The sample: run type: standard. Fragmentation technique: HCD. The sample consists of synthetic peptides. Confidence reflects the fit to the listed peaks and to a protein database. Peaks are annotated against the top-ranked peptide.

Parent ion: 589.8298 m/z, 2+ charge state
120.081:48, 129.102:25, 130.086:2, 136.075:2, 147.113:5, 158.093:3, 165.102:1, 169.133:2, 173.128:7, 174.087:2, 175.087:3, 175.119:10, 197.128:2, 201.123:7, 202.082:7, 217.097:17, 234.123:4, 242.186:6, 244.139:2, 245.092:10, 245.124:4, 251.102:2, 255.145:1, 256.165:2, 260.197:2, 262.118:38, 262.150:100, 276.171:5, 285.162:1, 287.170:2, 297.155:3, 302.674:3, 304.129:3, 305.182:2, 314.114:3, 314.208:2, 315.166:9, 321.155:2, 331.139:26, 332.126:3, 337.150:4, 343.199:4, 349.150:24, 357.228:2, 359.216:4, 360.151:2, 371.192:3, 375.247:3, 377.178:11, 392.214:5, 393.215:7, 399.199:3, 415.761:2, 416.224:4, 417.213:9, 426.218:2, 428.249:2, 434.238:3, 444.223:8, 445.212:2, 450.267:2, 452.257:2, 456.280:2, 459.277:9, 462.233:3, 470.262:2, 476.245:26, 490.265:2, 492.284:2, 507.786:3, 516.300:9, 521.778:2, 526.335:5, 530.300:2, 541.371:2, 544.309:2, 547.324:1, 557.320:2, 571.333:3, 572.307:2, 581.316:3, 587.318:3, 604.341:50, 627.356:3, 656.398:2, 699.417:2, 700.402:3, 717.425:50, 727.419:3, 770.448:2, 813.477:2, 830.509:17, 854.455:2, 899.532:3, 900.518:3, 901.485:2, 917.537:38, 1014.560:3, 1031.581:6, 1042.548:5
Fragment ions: 120.081: Imm-F, 158.093: y1-NH3, 173.128: int. SL-CO, 174.087: int. NS-CO, 175.119: y1, 201.123: int. SL, 202.082: int. NS, 234.123: a2, 242.186: int. LK, 244.139: y2-H2O, 245.092: b2-NH3, 245.124: y2-NH3, 262.118: b2, 262.150: y2, 297.155: int. NSL-H2O, 302.674: y5++, 314.208: int. SLL, 315.166: int. NSL, 321.155: a3, 331.139: b3-H2O, 332.126: b3-NH3, 343.199: int. KVD, 349.150: b3, 359.216: y6++, 360.151: y3-NH3, 377.178: y3, 415.761: y7++, 428.249: int. NSLL, 434.238: a4, 444.223: b4-H2O, 445.212: b4-NH3, 450.267: y8-H2O++, 456.280: int. LKVD, 459.277: y8++, 462.233: b4, 476.245: y4, 507.786: y9-NH3++, 516.300: y9++, 581.316: prec-NH3++, 587.318: y5-NH3, 604.341: y5, 699.417: y6-H2O, 700.402: y6-NH3, 717.425: y6, 813.477: y7-NH3, 830.509: y7, 899.532: y8-H2O, 900.518: y8-NH3, 917.537: y8, 1014.560: y9-NH3, 1031.581: y9
Proposed peptide: FNSLLKVDSR [0.99]
Molecular formula: C52H87N15O16
Calculated monoisotopic mass: 1177.6455 Da
Precursor error: -0.4 ppm
Share of listed intensity explained: 78%
Bond coverage: 9 of 9
Measured neutral mass: 1177.645 Da
Order not fixed by the main ion series: none